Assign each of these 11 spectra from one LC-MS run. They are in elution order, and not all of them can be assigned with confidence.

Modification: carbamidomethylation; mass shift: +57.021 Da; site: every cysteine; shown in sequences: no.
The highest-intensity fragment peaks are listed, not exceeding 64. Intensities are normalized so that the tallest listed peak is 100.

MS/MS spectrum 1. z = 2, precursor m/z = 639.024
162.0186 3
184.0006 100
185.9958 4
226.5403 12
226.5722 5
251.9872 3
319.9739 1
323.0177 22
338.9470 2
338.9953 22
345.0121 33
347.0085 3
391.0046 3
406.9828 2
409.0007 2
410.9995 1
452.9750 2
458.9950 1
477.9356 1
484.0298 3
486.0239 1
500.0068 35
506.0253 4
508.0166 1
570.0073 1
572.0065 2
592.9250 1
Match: not identified

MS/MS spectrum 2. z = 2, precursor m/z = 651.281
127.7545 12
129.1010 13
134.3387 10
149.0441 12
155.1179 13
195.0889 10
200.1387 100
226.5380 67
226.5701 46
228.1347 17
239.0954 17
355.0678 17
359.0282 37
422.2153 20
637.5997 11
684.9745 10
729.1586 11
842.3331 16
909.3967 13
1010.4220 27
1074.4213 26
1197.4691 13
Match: NITMTNMDM[Oxidation]SK 30%; or NITMTNM[Oxidation]DMSK 30%
The doubt is over which residue is modified.
Explained peaks for the first candidate:
127.7545 12 n/a
129.1010 13 y_1-H2O
134.3387 10 n/a
149.0441 12 n/a
155.1179 13 n/a
195.0889 10 n/a
200.1387 100 a_2
226.5380 67 n/a
226.5701 46 n/a
228.1347 17 b_2
239.0954 17 n/a
355.0678 17 n/a
359.0282 37 n/a
422.2153 20 n/a
637.5997 11 n/a
684.9745 10 n/a
729.1586 11 n/a
842.3331 16 y_7
909.3967 13 n/a
1010.4220 27 y_9-CH4SO
1074.4213 26 y_9
1197.4691 13 n/a

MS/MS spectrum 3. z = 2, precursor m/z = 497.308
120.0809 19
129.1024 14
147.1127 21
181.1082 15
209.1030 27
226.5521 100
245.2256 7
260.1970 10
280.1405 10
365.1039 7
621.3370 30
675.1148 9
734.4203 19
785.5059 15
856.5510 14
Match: AHILEGLIK 85%
Elemental formula: C46H80N12O12
Theoretical neutral mass: 992.6019 Da
Source protein: DNA gyrase subunit A (gyrA, A0A7V4NF65)
Explained peaks:
120.0809 19 n/a
129.1024 14 y_1-H2O
147.1127 21 y_1
181.1082 15 a_2
209.1030 27 b_2
226.5521 100 n/a
245.2256 7 n/a
260.1970 10 y_2
280.1405 10 n/a
365.1039 7 n/a
621.3370 30 b_6
675.1148 9 n/a
734.4203 19 b_7
785.5059 15 y_7
856.5510 14 n/a

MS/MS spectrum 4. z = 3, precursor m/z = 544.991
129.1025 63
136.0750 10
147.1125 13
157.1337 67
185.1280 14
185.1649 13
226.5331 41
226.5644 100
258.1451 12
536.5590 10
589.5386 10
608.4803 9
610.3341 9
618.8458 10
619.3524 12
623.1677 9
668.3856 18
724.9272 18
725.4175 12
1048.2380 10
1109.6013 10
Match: unknown

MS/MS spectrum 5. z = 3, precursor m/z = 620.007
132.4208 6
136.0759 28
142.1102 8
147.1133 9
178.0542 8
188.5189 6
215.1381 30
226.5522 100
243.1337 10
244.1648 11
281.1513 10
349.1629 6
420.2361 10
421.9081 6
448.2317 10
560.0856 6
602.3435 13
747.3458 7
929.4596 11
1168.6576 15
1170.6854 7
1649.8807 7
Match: unassigned

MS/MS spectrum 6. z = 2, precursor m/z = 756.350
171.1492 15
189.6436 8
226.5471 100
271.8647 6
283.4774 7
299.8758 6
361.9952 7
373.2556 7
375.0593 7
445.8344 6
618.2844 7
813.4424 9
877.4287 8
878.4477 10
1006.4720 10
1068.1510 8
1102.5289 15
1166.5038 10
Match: VVM[Oxidation]CEIDEM[Oxidation]VVR 90%
Elemental formula: C61H106N16O22S3
Theoretical neutral mass: 1510.6830 Da
Source protein: Polyamine aminopropyltransferase (speE, A0A172T3N7)
Explained peaks:
171.1492 15 a_2
189.6436 8 n/a
226.5471 100 n/a
271.8647 6 n/a
283.4774 7 n/a
299.8758 6 n/a
361.9952 7 n/a
373.2556 7 y_3
375.0593 7 n/a
445.8344 6 n/a
618.2844 7 n/a
813.4424 9 y_7-CH4SO
877.4287 8 y_7
878.4477 10 n/a
1006.4720 10 y_8
1068.1510 8 n/a
1102.5289 15 n/a
1166.5038 10 y_9

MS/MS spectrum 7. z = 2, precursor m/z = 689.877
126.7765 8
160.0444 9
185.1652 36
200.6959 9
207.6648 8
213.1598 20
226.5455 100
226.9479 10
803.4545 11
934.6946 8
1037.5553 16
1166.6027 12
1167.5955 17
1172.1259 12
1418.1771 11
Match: VLESFLEAETLK 90%
Elemental formula: C63H103N13O21
Theoretical neutral mass: 1377.7391 Da
Explained peaks:
126.7765 8 n/a
160.0444 9 n/a
185.1652 36 a_2
200.6959 9 n/a
207.6648 8 n/a
213.1598 20 b_2
226.5455 100 n/a
226.9479 10 n/a
803.4545 11 y_7
934.6946 8 n/a
1037.5553 16 y_9
1166.6027 12 y_10
1167.5955 17 n/a
1172.1259 12 n/a
1418.1771 11 n/a

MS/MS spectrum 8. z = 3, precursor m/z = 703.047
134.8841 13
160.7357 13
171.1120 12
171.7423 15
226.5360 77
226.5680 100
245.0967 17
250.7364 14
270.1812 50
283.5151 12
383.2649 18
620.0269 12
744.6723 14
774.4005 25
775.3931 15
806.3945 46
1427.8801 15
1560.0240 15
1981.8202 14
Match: IGVLLPM[Oxidation]TGGLSAFGDWTKK 60%
Explained peaks:
134.8841 13 n/a
160.7357 13 n/a
171.1120 12 b_2
171.7423 15 n/a
226.5360 77 n/a
226.5680 100 n/a
245.0967 17 n/a
250.7364 14 n/a
270.1812 50 b_3
283.5151 12 n/a
383.2649 18 b_4
620.0269 12 n/a
744.6723 14 n/a
774.4005 25 y_15-CH4SO++
775.3931 15 n/a
806.3945 46 y_15++
1427.8801 15 n/a
1560.0240 15 n/a
1981.8202 14 n/a

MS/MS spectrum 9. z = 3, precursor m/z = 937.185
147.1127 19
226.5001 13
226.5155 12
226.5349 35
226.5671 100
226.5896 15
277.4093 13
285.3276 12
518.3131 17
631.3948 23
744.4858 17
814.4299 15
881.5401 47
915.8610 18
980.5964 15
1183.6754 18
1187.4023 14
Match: LQTM[Oxidation]ITRPLIPAFDDTVHILPVFR 90%
Elemental formula: C130H209N33O34S
Theoretical neutral mass: 2808.5360 Da
Source protein: Uncharacterized protein (ENT77_00505, A0A7C4RV44)
Explained peaks:
147.1127 19 n/a
226.5001 13 n/a
226.5155 12 n/a
226.5349 35 n/a
226.5671 100 n/a
226.5896 15 n/a
277.4093 13 n/a
285.3276 12 n/a
518.3131 17 y_4
631.3948 23 y_5
744.4858 17 y_6
814.4299 15 n/a
881.5401 47 y_7
915.8610 18 parent-CH4SO+++
980.5964 15 y_8
1183.6754 18 b_10
1187.4023 14 n/a

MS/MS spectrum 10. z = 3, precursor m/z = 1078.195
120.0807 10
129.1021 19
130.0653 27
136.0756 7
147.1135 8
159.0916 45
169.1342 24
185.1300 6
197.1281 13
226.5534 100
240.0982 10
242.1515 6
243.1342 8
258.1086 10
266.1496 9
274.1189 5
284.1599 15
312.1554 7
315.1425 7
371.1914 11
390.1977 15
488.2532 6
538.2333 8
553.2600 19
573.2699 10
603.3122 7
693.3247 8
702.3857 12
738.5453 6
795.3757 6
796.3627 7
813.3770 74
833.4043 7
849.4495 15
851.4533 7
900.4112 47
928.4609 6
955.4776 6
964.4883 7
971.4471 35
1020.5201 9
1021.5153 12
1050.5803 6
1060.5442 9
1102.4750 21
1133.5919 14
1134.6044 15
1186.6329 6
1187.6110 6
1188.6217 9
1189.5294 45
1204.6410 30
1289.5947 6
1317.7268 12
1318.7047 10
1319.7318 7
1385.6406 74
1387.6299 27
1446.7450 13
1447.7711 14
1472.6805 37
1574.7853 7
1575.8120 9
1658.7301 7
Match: KMIDTLFNGLAIEQWSPVSMASPYYNEK 99%
Elemental formula: C147H222N34O44S2
Theoretical neutral mass: 3231.5621 Da
Explained peaks:
120.0807 10 imm F
129.1021 19 y_1-H2O
130.0653 27 n/a
136.0756 7 imm Y
147.1135 8 y_1
159.0916 45 imm W
169.1342 24 int. PV-CO
185.1300 6 int. LA
197.1281 13 int. PV
226.5534 100 n/a
240.0982 10 int. EQ-H2O
242.1515 6 int. GLA
243.1342 8 int. IE
258.1086 10 int. EQ
266.1496 9 int. SPV-H2O
274.1189 5 int. WS
284.1599 15 int. SPV
312.1554 7 n/a
315.1425 7 int. QW
371.1914 11 int. IEQ
390.1977 15 y_3
488.2532 6 b_4
538.2333 8 int. PYYN
553.2600 19 y_4
573.2699 10 int. PVSMAS
603.3122 7 n/a
693.3247 8 y_12++
702.3857 12 b_6
738.5453 6 n/a
795.3757 6 y_6-H2O
796.3627 7 n/a
813.3770 74 y_6
833.4043 7 n/a
849.4495 15 b_7
851.4533 7 n/a
900.4112 47 y_7
928.4609 6 n/a
955.4776 6 n/a
964.4883 7 b_17-NH3++
971.4471 35 y_8
1020.5201 9 b_9
1021.5153 12 n/a
1050.5803 6 n/a
1060.5442 9 n/a
1102.4750 21 y_9
1133.5919 14 b_10
1134.6044 15 b_10 iso1
1186.6329 6 b_11-H2O
1187.6110 6 b_11-NH3
1188.6217 9 b_11-NH3 iso1
1189.5294 45 y_10
1204.6410 30 b_11
1289.5947 6 n/a
1317.7268 12 b_12
1318.7047 10 n/a
1319.7318 7 n/a
1385.6406 74 y_12
1387.6299 27 n/a
1446.7450 13 n/a
1447.7711 14 n/a
1472.6805 37 y_13
1574.7853 7 n/a
1575.8120 9 n/a
1658.7301 7 n/a

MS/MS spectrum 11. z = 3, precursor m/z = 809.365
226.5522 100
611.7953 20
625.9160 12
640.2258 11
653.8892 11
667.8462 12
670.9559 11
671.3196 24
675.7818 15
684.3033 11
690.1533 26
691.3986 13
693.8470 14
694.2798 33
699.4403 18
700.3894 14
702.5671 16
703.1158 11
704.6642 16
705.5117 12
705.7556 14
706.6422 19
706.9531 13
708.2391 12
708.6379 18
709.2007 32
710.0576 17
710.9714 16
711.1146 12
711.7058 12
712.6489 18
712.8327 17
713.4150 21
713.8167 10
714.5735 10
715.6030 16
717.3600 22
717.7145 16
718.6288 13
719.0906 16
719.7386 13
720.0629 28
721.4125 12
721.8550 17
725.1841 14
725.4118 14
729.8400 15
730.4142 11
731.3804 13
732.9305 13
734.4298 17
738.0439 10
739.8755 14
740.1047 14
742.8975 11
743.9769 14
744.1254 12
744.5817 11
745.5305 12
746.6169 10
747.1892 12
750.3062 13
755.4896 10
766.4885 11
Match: no peptide assigned

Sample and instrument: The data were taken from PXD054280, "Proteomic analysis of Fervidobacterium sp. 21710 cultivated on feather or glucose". The sample: organism: Fervidobacterium sp; strain: DSM 21710; genome: CP126500. Proteolysis was carried out with trypsin. Spectrometer: Orbitrap Exploris 480.